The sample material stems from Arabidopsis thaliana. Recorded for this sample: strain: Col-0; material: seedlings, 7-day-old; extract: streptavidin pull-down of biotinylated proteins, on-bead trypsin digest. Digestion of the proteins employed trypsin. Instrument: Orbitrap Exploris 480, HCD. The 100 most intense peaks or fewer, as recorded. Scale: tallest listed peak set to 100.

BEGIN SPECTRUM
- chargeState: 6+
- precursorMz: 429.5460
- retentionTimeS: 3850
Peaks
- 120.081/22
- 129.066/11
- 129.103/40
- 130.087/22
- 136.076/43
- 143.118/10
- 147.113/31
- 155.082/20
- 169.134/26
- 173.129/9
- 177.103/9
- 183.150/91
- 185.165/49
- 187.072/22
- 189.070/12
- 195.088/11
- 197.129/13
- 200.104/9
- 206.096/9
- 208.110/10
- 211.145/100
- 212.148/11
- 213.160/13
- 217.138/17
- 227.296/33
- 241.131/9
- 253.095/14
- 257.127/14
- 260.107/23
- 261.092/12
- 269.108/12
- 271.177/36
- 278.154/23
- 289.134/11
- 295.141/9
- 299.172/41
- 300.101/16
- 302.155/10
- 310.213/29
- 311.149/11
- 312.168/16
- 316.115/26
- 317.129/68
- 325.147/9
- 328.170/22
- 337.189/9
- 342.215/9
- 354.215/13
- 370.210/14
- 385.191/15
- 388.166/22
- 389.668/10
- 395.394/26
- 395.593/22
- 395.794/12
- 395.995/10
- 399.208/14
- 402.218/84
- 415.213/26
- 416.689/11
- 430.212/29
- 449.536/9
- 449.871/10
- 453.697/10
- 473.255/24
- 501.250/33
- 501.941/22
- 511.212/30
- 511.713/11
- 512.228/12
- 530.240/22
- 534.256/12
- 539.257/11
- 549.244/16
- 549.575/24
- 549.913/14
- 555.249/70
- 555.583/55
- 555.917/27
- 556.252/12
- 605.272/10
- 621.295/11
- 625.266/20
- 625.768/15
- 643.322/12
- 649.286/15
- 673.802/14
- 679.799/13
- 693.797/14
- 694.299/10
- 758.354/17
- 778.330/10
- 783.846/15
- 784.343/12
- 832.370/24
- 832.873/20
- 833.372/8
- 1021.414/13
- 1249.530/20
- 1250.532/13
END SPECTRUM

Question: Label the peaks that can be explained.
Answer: 147.11 is y1, 278.15 is y2, 415.21 is y3, 208.11 is y3(2+), 530.24 is y4, 643.32 is y5, 758.35 is y6, 605.27 is y10(2+), 673.80 is y11(2+), 449.54 is y11(3+), 783.85 is y13(2+), 832.37 is y14(2+), 555.25 is y14(3+), 302.16 is b3, 501.25 is b6, 129.10 is y1-H2O, 130.09 is y1-NH3, 512.23 is y4-H2O, 217.14 is a2, 473.26 is a6, 200.10 is internal-GAA, 257.13 is internal-GAAG, 260.11 is internal-MGA, 299.17 is internal-AAGV, 310.21 is internal-VPL, 649.29 is internal-PGYHGH, 136.08 is imm(Y), 449.87 is y11(3+) M+1, 555.58 is y14(3+) M+1, 555.92 is y14(3+) M+2, 556.25 is y14(3+) M+3, 784.34 is y13(2+) M+1, 832.87 is y14(2+) M+1, 833.37 is y14(2+) M+2

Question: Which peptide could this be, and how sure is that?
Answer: IMGAAGVPLVPGYHGHEQDIDHMK (confidence 99%)

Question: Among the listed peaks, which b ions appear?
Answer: b3 and b6.

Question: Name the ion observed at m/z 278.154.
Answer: m/z 278.154 is labelled y2, which refers to the last 2 residues (MK), charge 1+.

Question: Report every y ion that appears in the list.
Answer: y1, y2, y3, y4, y5, y6, y10, y11, y13 and y14.

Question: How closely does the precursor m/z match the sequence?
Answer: Calculated m/z 429.5467 implies an error of -1.5 ppm.